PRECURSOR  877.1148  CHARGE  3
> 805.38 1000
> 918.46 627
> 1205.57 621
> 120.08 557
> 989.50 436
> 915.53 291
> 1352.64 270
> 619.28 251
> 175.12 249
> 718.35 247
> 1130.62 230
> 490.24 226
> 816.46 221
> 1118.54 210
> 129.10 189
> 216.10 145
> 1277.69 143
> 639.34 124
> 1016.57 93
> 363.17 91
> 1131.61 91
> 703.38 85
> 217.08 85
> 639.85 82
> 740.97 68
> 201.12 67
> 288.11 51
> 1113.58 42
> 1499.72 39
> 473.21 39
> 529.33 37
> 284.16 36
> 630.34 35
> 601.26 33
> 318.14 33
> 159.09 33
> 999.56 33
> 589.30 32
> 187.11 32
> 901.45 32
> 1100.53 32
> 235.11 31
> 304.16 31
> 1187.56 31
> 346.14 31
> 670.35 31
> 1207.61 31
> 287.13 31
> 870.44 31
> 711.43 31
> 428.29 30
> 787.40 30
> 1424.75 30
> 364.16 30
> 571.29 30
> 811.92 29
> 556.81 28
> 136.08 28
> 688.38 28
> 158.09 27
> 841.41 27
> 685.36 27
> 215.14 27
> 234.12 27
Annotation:
y1	175.12
y2	304.16
y3	490.24
y4	619.28
y5	718.35
y6	805.38
y7	918.46
y8	989.50
y9	1118.54
y10	1205.57
y11	1352.64
y12	1499.72
b4	428.29
b5	529.33
b6	703.38
b7	816.46
b8	915.53
b9	1016.57
b10	1130.62
b11	1277.69
b12	1424.75
y1-NH3	158.09
y2-NH3	287.13
y3-NH3	473.21
y9-H2O	1100.53
y10-H2O	1187.56
b6-H2O	685.36
b9-NH3	999.56
b10-NH3	1113.58
b10-H2O 2+	556.81
b11-H2O 2+	630.34
b14-H2O 2+	811.92
int. VS	187.11
int. SL	201.12
int. LT	215.14
int. TN	216.10
int. SE	217.08
int. FS	235.11
int. TNF	363.17
F immonium	120.08
W immonium	159.09
Match: KVSLTC[+71.0371]LVTNFFSEAISVEWER
Match confidence: probable
Lower-ranked matches: none close
Modifications: propionamide on C6 | Molecular formula: C119H185N29O36S | Calculated monoisotopic mass: 2628.3258 Da | Error: -1.2 ppm | Explained intensity: 86% | Observed mass: 2628.323 Da | Residues whose order the peaks leave open: K1-L4

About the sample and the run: The proteins underwent trypsin digestion. Note that the data were acquired on Orbitrap Fusion Lumos with HCD fragmentation.